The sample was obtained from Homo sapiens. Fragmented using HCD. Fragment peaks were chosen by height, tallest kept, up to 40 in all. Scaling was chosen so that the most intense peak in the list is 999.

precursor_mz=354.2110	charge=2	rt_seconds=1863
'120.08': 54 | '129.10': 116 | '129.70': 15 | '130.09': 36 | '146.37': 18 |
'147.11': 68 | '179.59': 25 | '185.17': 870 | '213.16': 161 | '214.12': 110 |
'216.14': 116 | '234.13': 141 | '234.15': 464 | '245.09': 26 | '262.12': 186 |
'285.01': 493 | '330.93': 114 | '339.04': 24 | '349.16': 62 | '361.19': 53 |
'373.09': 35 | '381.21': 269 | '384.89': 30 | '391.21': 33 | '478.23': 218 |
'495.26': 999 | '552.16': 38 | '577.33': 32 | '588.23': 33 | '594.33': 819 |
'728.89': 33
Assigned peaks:
y1 +K	147.11
y2 +S	234.15
y3 +F	381.21
y4 +N	495.26
y5 +V	594.33
b2 +LV	213.16
y1-H2O	129.10
y1-NH3	130.09
y2-H2O	216.14
y4-NH3	478.23
a2	185.17
internal VN	214.12
internal NF-CO	234.13
internal NF	262.12
internal NFS	349.16
internal VNF	361.19
imm(F)	120.08
Best hit: LVNFSK
ID confidence: 0.98
PTMs: none